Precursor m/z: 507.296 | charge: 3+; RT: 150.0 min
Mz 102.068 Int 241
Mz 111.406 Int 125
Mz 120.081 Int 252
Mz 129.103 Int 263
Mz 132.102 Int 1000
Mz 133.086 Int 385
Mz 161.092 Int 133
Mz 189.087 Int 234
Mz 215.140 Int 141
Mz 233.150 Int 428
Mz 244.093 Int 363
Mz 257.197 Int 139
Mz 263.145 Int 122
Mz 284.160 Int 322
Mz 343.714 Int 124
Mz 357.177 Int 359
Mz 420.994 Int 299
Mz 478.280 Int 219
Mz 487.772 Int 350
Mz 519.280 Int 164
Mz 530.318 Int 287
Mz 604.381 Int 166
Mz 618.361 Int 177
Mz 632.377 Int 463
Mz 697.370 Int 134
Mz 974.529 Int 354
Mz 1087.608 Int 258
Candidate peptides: {"KKFDIVDQLLSTL": "near certain"}
Elemental formula: C70H118N16O21 | Monoisotopic mass: 1518.8657 Da | Intensity explained: 65% | Bond coverage: 6 of 12 | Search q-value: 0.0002 | From protein: Small ribosomal subunit protein mS35 (RSM24, Q03976) | Organism: Saccharomyces cerevisiae | Neutral mass: 1518.866 Da | Stretches of unproven order: F3-I5, V6-Q8, L10-S11
Ions assigned:
mz,ion
132.102,y1
233.150,y2
257.197,b2
129.103,b2++
632.377,b5
974.529,b8
487.772,b8++
1087.608,b9
215.140,y2-H2O
604.381,a5
161.092,internal ST-CO
189.087,internal ST
244.093,internal DQ
357.177,internal DQL
120.081,imm F

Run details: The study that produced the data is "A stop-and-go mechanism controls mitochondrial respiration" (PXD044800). The sample was taken from Saccharomyces cerevisiae. Mitochondria solubilised in digitonin for blue-native PAGE slices, or in Laemmli buffer for SDS-PAGE sections; in-gel tryptic digestion; nano-LC C18 reversed phase; Orbitrap Exploris 480, positive mode, data-dependent HCD MS/MS, label-free. Conditions of this sample: material: mitochondria. enzyme=trypsin. These spectra were measured on Orbitrap Exploris 480.